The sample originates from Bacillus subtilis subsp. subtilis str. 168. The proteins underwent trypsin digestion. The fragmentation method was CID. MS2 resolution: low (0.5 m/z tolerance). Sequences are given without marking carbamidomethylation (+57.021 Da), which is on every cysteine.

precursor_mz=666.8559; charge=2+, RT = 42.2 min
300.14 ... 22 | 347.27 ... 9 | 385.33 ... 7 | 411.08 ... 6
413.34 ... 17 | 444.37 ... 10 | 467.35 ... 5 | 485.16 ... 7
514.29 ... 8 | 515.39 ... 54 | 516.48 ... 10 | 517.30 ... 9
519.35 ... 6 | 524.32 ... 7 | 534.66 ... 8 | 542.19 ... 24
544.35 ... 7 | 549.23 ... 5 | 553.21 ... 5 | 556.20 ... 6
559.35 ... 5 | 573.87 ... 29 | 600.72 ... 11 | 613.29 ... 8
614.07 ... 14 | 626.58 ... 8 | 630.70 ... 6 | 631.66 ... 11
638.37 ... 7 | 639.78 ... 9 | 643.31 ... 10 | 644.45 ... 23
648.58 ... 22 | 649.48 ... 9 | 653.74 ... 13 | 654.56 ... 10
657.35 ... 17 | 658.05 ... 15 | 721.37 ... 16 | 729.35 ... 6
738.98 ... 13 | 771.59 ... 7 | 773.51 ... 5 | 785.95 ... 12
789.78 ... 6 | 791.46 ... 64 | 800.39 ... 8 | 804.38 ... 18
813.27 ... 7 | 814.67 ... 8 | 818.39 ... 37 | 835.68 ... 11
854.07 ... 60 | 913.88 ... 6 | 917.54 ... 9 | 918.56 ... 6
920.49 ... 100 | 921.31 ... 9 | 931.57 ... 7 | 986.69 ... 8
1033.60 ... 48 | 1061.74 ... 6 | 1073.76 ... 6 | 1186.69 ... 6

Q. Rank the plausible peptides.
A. GEIIEEFPASLK, 99%

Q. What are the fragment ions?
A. b3 300.14; y3 347.27; a4 385.33; b4 413.34; a5 514.29; y5 515.39; y5 isotope 516.48; b5-H2O 524.32; b5 542.19; y10++ 573.87; y11++ 638.37; a6 643.31; y6-H2O 644.45; prec-H2O++ 658.05; y7-H2O 773.51; y7 791.46; b7-H2O 800.39; b7 818.39; y8 920.49; y8 isotope 921.31; y9 1033.60; b11 1186.69